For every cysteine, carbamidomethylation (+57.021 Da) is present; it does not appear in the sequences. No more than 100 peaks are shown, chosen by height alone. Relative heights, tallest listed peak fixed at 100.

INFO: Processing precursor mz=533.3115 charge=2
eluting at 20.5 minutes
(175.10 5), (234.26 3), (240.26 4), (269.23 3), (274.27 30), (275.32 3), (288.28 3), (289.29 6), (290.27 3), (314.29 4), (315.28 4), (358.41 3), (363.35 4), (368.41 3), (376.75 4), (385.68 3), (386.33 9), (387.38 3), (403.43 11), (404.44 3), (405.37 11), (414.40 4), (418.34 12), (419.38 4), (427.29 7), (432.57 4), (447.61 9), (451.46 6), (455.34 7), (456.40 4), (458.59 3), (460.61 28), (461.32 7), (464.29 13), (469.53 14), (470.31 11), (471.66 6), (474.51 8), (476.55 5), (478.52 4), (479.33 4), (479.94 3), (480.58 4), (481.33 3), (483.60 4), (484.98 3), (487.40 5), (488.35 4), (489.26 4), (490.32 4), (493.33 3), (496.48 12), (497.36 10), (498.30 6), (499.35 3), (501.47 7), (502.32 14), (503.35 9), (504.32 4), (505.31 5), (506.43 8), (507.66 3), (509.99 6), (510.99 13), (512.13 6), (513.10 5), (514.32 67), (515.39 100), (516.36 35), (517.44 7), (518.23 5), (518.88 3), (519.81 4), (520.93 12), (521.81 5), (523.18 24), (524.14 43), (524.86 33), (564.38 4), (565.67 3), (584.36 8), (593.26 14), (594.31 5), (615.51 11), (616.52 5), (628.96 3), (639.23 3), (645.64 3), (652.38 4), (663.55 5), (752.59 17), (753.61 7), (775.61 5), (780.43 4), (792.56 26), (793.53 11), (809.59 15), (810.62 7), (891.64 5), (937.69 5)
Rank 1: no peptide assigned
Observed mass: 1064.608 Da

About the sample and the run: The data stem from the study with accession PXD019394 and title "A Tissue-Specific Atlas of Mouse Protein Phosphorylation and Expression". The analysed material came from Mus musculus. Peptides were produced with trypsin as the protease. Instrument used: LTQ Orbitrap. Fragmentation used: CID. Low-resolution MS/MS; allow 0.5 m/z on fragment masses.